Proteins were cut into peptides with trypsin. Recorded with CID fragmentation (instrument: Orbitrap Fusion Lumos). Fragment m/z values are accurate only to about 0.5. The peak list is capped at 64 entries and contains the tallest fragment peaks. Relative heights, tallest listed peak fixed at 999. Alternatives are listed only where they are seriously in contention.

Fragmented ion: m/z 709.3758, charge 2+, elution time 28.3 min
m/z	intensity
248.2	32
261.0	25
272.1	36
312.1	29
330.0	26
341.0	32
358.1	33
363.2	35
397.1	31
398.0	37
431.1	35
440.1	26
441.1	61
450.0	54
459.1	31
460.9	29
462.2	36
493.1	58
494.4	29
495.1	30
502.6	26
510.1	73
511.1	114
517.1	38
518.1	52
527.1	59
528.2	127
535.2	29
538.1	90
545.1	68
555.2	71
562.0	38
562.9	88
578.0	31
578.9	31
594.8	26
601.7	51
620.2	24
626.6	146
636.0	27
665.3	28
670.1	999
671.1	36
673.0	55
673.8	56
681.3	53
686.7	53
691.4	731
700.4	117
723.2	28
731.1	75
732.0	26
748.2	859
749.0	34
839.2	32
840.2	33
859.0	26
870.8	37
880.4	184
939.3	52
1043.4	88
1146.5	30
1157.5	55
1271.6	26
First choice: RDVLADPIYNNK [0.99]
Monoisotopic mass: 1416.7361 Da | Share of listed intensity explained: 47% | Bond coverage: 7 of 11 | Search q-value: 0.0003 | Measured neutral mass: 1416.737 Da | Residues whose order the peaks leave open: R1-D2, V3-A5, P7-I8
Peak identities: 261.0: y2, 272.1: b2, 538.1: y4, 555.2: b5, 670.1: b6, 671.1: b6 M+1, 700.4: precursor-18^2, 748.2: y6, 749.0: y6 M+1, 880.4: b8, 1043.4: b9, 1146.5: y10, 1157.5: b10, 1271.6: b11